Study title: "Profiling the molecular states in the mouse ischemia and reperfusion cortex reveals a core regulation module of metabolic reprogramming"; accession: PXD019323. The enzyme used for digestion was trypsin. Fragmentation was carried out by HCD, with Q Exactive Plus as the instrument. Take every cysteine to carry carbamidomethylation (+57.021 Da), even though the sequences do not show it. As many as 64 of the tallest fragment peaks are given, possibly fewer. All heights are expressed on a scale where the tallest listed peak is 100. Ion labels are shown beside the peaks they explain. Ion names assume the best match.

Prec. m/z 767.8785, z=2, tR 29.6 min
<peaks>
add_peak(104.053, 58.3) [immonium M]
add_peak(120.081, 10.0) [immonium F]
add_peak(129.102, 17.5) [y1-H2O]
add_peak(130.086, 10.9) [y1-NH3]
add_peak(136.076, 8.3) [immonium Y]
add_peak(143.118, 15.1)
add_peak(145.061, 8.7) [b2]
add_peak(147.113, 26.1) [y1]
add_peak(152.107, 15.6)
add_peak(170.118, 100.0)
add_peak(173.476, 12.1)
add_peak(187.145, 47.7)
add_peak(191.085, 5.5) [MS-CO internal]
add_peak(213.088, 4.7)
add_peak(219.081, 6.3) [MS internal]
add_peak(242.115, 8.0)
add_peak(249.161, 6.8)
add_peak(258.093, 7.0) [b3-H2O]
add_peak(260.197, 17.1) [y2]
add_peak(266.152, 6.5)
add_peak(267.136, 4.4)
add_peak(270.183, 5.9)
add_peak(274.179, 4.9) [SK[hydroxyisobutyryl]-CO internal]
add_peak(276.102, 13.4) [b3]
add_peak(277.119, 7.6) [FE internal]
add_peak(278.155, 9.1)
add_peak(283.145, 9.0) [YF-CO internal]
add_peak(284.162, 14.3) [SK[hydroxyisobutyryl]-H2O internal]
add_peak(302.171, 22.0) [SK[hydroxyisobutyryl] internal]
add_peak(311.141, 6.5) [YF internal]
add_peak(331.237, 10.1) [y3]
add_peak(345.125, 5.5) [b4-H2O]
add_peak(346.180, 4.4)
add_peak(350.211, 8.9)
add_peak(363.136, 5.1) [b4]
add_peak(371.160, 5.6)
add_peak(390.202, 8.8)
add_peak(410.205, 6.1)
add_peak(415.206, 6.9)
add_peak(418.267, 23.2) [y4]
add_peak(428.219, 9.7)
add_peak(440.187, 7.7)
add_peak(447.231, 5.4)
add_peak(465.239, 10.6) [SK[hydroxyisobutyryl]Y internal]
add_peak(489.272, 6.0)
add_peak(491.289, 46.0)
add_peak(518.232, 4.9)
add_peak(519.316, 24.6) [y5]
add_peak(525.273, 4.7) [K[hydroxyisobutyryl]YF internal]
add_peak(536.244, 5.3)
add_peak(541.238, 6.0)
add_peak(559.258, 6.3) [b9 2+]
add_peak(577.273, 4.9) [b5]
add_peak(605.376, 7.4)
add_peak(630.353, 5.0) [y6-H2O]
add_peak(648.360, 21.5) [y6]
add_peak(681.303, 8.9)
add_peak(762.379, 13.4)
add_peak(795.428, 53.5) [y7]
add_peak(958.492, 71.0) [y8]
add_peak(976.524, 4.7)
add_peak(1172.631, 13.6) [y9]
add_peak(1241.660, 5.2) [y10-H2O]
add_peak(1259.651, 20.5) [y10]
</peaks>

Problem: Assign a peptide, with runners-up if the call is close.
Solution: SGMSK[hydroxyisobutyryl]YFETSALK - 0.90

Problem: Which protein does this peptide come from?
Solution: Microtubule-associated protein 2 (Map2, P20357), residues 565 to 577.

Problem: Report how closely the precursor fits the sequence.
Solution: Calculated m/z: 767.8765; error: +2.6 ppm.